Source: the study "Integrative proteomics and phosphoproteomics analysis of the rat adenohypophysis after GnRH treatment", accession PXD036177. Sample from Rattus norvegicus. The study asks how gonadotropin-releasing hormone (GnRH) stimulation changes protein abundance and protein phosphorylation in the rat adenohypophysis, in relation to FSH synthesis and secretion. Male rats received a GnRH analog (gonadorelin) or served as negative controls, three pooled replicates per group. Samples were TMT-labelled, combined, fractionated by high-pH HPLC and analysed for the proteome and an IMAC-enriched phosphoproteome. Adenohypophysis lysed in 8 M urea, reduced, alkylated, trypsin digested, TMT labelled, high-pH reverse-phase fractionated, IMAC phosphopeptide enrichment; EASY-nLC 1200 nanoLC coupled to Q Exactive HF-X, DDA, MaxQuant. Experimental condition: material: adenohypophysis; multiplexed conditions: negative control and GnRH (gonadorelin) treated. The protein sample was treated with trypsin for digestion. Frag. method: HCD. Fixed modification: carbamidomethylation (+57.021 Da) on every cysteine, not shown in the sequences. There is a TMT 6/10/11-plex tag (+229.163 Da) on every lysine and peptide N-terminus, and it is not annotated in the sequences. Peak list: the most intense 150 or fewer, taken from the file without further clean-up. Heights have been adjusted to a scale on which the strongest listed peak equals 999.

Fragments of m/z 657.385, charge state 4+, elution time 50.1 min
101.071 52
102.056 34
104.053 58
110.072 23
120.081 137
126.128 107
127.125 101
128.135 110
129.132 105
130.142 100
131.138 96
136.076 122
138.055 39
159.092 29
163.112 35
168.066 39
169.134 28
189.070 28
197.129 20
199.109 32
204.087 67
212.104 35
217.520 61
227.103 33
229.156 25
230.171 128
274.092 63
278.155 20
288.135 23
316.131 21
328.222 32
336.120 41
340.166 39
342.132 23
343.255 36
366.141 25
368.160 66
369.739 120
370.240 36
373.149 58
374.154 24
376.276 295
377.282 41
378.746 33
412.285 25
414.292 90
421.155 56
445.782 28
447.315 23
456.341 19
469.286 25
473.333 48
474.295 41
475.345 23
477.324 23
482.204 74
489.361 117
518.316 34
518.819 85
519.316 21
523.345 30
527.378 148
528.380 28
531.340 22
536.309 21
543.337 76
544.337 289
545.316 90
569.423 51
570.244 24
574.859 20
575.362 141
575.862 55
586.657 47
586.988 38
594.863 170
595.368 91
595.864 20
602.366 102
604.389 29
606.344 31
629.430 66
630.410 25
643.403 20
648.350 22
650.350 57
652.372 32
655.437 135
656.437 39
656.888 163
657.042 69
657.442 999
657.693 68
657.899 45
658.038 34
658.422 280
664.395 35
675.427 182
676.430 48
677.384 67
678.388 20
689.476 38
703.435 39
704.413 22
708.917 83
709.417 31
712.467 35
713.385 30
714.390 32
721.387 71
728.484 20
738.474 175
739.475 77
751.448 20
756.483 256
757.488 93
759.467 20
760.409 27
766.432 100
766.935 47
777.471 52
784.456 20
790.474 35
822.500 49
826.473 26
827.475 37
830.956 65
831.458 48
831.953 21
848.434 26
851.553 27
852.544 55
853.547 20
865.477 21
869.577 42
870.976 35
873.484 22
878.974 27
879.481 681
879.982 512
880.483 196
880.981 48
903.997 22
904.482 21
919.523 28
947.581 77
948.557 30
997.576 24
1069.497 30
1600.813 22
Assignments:
376.276  y1 +K
489.361  y2 +L
689.476  y4 +SL
919.523  y6 +DD
594.863  y8++ +LR
652.372  y9++ +D
708.917  y10++ +L
766.432  y11++ +D
830.956  y12++ +E
879.481  y13++ +P
586.657  y13+++
343.255  b1 +L
414.292  b2 +A
527.378  b3 +L
655.437  b4 +Q
756.483  b5 +T
869.577  b6 +I
738.474  b5-H2O
851.553  b6-H2O
852.544  b6-NH3
728.484  a5
342.132  internal PED
570.244  internal PEDLD
101.071  immonium Q
102.056  immonium E
230.171  cleaved tag
126.128  reporter
127.125  reporter
128.135  reporter
129.132  reporter
130.142  reporter
131.138  reporter
377.282  y1 isotope
528.380  b3 isotope
586.988  y13+++ isotope
595.368  y8++ isotope
656.437  b4 isotope
709.417  y10++ isotope
739.475  b5-H2O isotope
757.488  b5 isotope
766.935  y11++ isotope
831.458  y12++ isotope
831.953  y12++ 2nd isotope
853.547  b6-NH3 isotope
879.982  y13++ isotope
880.483  y13++ 2nd isotope
880.981  y13++ 3rd isotope
Candidates, best first: {"LALQTIPEDLDLRDDSLLK": 0.99}
Mods: only the fixed ones; Molecular formula: C111[13C]8H202N26[15N]2O37; Calculated mass: 2625.4995 Da; Share of listed intensity explained: 45%; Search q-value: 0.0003; Neutral mass: 2625.511 Da